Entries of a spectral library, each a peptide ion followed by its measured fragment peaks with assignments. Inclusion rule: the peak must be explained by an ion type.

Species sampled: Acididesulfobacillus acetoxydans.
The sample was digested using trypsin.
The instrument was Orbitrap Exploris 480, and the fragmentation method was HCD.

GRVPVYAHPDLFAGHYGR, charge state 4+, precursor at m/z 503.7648
110.072	999 H immonium
120.081	144 F immonium
136.076	220 Y immonium
175.121	36 y1
197.104	30 b2-NH3
201.125	38 internal-DL-CO
207.113	121 internal-YA-CO
209.105	45 internal-AH
213.088	207 internal-PD
229.119	51 internal-DL
232.142	84 y2
235.111	52 internal-YA
266.637	180 y4++
295.148	70 y5++
313.202	38 b3
326.174	146 internal-PDL
330.667	47 y6++
372.219	29 b7++
378.189	108 y10+++
395.205	334 y3
404.202	64 y7++
423.881	53 y11+++
440.744	111 b8++
460.744	69 y8++
481.327	28 a5
499.512	39 precursor-NH3++++
509.322	133 b5
518.254	97 y9++
532.261	107 y4
546.785	241 b10++
557.785	31 y10-H2O++
566.784	340 y10++
589.283	262 y5
603.328	252 b11++
626.314	29 y11-H2O++
635.311	47 y11++
660.324	246 y6
672.384	115 b6
676.865	117 b12++
712.377	57 b13++
715.427	134 a7
740.892	131 b14++
743.423	510 b7
807.393	131 y7
880.482	108 b8
920.478	81 y8
1035.507	67 y9
1132.553	47 y10
Reliability: almost certain